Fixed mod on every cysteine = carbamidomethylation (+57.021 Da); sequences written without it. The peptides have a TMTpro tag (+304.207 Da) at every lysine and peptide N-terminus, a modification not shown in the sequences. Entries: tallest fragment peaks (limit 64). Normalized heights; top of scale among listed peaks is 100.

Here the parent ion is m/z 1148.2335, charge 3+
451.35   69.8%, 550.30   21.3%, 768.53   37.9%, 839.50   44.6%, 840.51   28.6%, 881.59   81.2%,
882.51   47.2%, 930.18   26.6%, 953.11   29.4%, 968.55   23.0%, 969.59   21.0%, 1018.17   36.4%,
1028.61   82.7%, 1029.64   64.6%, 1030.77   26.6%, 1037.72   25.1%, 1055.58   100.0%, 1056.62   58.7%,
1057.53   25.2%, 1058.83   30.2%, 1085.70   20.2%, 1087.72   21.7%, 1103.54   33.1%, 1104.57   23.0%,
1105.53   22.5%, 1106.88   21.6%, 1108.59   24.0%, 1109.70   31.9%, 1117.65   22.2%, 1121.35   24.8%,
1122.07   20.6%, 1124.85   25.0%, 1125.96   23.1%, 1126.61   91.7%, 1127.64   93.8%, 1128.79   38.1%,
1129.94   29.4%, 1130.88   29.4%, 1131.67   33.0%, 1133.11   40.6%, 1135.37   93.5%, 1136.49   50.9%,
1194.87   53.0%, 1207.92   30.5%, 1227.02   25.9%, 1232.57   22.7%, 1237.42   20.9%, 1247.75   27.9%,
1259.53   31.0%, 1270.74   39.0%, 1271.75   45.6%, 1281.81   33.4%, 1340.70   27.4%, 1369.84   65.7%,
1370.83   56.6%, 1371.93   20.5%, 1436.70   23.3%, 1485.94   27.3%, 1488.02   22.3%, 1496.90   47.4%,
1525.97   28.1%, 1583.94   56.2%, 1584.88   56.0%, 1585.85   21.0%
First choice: YSNVIFLEVDVDDCQ(deam)DVASECEVK
Chance of being right: 35%
Next best: YSN(deam)VIFLEVDVDDCQDVASECEVK (20%); YSNVIFLEVDVDDCQDVASECEVK at M+1 (15%)
Fragment ions (top candidate): 451.35 is y1 +K | 550.30 is y2 +V | 839.50 is y4 +CE | 968.55 is y5 +E | 1055.58 is y6 +S | 1126.61 is y7 +A | 1340.70 is y9 +DV | 1037.72 is y15++ | 1207.92 is y18++ +LEV | 1281.81 is y19++ +F | 768.53 is b4 | 881.59 is b5 +I | 1028.61 is b6 +F | 1270.74 is b8 +LE | 1369.84 is b9 +V | 1583.94 is b11 +DV | 1109.70 is b16++ | 1194.87 is b18++ +VA | 1496.90 is b23++ | 1108.59 is y7-H2O | 840.51 is y4 isotope | 882.51 is b5 isotope | 1029.64 is b6 isotope | 1056.62 is y6 isotope | 1370.83 is b9 isotope | 1584.88 is b11 isotope

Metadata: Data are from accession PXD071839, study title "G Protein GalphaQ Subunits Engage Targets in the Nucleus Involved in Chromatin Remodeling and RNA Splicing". The sample was obtained from Homo sapiens. Proximity labeling screen to identify signaling partners of the G protein alpha subunit Galphaq in HEK293A cells using TurboID fused to wild-type or constitutively active (Q209L) Galphaq, with a plasma membrane-targeted TurboID-CaaX as a non-specific control, each in triplicate. Biotinylated proteins were captured by streptavidin and quantified by TMT10plex multiplexed LC-MS/MS. Conditions of this sample: strain: HEK293A; material: cells; extract: streptavidin pulldown of biotinylated proteins; multiplexed conditions: Galphaq(Q209L)-TurboID, Galphaq(wild type)-TurboID, TurboID-CaaX control. The enzyme used for digestion was trypsin. Precursors were fragmented using CID; instrument: Orbitrap Fusion. Expect fragment mass errors of up to 0.5 m/z.